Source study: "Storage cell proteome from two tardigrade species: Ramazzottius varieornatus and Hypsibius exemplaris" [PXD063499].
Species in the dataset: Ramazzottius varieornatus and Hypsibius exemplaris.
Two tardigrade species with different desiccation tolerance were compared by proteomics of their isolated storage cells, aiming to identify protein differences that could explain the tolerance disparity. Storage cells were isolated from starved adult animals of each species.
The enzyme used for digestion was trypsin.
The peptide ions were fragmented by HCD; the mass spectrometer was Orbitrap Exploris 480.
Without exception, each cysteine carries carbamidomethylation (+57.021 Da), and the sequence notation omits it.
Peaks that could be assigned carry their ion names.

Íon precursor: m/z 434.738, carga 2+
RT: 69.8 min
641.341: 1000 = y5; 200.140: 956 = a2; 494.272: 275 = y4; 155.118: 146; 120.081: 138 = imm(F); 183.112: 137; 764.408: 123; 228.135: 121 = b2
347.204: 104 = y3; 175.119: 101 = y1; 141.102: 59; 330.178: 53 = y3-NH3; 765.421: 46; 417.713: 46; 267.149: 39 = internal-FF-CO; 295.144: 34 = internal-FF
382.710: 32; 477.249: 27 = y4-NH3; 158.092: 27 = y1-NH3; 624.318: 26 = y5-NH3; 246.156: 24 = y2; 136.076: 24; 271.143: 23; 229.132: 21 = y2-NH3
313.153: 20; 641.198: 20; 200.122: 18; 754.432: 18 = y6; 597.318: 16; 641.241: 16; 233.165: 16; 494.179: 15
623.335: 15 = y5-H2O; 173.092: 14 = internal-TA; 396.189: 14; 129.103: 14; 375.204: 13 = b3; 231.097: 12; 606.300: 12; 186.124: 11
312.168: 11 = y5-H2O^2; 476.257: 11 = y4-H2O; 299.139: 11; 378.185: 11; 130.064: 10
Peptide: NIFFTAR [99%]
PTMs: none
Backbone bonds with an ion: 6 of 6
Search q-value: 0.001
Precursor neutral mass: 867.461 Da